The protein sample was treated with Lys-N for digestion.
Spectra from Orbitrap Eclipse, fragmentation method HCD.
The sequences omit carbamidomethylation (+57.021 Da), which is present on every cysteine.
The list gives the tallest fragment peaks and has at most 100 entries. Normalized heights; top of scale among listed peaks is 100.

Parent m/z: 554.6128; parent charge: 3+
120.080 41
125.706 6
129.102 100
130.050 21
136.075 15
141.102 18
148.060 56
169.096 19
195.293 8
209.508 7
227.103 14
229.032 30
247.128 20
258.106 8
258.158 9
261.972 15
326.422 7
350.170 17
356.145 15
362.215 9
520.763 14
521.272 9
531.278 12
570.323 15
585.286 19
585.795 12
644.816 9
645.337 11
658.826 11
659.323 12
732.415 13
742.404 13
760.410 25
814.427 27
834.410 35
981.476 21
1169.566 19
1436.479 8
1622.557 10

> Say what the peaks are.
148.060 is y1; 247.128 is y2; 129.102 is b2++; 814.427 is b7; 520.763 is b9++; 1169.566 is b10; 585.286 is b10++; 658.826 is b11++; 130.050 is y1-H2O; 227.103 is int(EP); 356.145 is int(EPE); 120.080 is F immonium; 659.323 is b11++ 13C

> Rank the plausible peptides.
KKVEEAEPEEFVVE
Certainty: secure, 99%
Competing matches: -